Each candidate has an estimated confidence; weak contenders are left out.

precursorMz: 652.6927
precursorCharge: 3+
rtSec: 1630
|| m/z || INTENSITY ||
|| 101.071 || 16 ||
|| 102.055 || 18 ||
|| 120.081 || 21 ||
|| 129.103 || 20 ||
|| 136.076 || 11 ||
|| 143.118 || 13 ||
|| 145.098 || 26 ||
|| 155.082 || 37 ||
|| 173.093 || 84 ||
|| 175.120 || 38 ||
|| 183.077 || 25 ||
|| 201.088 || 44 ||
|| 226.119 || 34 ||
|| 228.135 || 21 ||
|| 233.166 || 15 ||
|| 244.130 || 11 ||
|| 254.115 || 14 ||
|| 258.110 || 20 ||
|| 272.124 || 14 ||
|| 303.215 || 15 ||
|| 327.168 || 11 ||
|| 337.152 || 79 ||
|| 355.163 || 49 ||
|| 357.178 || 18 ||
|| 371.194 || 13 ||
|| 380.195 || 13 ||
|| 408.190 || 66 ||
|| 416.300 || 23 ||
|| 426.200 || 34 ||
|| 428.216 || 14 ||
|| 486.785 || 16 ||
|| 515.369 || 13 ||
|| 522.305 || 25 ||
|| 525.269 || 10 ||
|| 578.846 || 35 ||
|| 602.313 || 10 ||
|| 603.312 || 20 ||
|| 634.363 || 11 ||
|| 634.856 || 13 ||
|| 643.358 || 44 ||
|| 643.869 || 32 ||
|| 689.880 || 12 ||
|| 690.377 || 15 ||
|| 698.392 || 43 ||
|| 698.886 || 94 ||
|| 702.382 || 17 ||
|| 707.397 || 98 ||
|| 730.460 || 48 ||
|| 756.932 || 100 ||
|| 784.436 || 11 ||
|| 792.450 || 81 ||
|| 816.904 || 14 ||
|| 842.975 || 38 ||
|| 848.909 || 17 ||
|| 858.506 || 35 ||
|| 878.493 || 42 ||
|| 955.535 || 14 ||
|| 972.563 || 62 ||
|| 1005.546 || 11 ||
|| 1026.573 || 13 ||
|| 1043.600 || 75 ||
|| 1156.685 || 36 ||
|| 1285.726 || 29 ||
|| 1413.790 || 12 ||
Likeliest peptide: EAATAVQELANQSQVLKR
How sure: 0.99
Modified residues: none; Calculated mass: 1955.0436 Da; Precursor error: +6.5 ppm; Share of listed intensity explained: 70%; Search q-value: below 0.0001; Species: Nitratidesulfovibrio vulgaris; Observed mass: 1955.056 Da
Explained peaks:
101.071 immonium Q
102.055 a1
173.093 a2
175.120 y1
183.077 b2-18
201.088 b2
228.135 int(VQ)
244.130 a3
254.115 b3-18
258.110 int(QE)
272.124 b3
303.215 y2
355.163 b4-18
357.178 int(VQE)
371.194 int(QEL)
416.300 y3
426.200 b5-18
428.216 int(AVQE)
486.785 y8^2+
515.369 y4
522.305 y9^2+
525.269 b6-18
578.846 y10^2+
634.363 y11-18^2+
634.856 y11-17^2+
698.392 y12-18^2+
698.886 y12-17^2+
707.397 y12^2+
730.460 y6
756.932 y13^2+
792.450 y14^2+
842.975 y15^2+
878.493 y16^2+
955.535 y8-17
972.563 y8
1026.573 y9-17
1043.600 y9
1156.685 y10
1285.726 y11
1413.790 y12

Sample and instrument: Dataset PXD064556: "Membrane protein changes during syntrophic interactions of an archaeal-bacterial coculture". Organisms in this study: Nitratidesulfovibrio vulgaris str. Hildenborough and Methanococcus maripaludis S2. Recorded for this sample: material: whole cells; medium: CCMA medium, anaerobic, 37 °C; time: stationary phase. Digestion was done with trypsin. Spectra were acquired by HCD fragmentation; the instrument was Orbitrap Exploris 480.